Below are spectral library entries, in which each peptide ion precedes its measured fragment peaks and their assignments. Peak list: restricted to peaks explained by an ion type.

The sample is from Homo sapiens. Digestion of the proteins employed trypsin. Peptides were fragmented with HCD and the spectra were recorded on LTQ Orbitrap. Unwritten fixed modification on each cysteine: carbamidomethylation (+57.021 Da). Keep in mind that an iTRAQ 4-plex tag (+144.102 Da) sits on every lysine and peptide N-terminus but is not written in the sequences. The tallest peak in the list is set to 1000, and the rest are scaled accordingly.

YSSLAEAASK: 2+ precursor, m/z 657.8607
136.0755 / 103 [imm Y] | 145.1088 / 401 [cleaved tag] | 274.1860 / 50 [y1-NH3] | 291.2144 / 1000 [y1] | 360.2360 / 52 [y2-H2O] |
378.2465 / 577 [y2] | 449.2828 / 320 [y3] | 464.2263 / 230 [b3-H2O] | 482.2356 / 51 [b3] | 520.3196 / 310 [y4] |
577.3101 / 203 [b4-H2O] | 631.3491 / 72 [y5-H2O] | 649.3583 / 259 [y5] | 666.3558 / 101 [b5] | 720.4014 / 213 [y6]
How sure: almost certain